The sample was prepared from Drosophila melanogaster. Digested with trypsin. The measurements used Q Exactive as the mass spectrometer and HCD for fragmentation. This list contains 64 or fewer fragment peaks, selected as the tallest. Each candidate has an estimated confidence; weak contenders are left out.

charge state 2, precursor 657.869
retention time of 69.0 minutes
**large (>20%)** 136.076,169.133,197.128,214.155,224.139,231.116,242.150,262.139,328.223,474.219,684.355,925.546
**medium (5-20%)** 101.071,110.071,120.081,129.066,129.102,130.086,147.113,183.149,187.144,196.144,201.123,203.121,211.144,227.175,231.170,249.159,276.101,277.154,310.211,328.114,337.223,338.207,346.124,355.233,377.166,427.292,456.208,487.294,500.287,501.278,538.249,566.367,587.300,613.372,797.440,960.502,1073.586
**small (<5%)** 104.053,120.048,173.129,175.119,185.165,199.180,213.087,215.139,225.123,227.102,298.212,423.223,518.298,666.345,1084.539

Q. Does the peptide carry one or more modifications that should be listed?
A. Negative.

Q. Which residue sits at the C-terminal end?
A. K, that is, lysine.

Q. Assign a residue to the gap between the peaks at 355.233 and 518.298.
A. The gap comes to 163.065. The residue that fits is tyrosine (Y), residue mass 163.063.

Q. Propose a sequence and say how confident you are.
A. QLIYIPLPDDK - 99%

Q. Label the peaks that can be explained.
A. 147.11 y1, 262.14 y2, 377.17 y3, 474.22 y4, 587.30 y5, 684.36 y6, 797.44 y7, 960.50 y8, 1073.59 y9, 242.15 b2, 355.23 b3, 518.30 b4, 129.10 y1-H2O, 130.09 y1-NH3, 456.21 y4-H2O, 666.35 y6-H2O, 224.14 b2-H2O, 225.12 b2-NH3, 337.22 b3-H2O, 338.21 b3-NH3, 500.29 b4-H2O, 613.37 b5-H2O, 101.07 a1, 214.16 a2, 183.15 int. IP-CO, 199.18 int. LI-CO, 211.14 int. IP, 213.09 int. PD, 227.18 int. LI, 249.16 int. IY-CO, 277.15 int. IY, 328.11 int. PDD, 423.22 int. PLPD, 487.29 int. IYIP, 538.25 int. PLPDD, 136.08 Imm-Y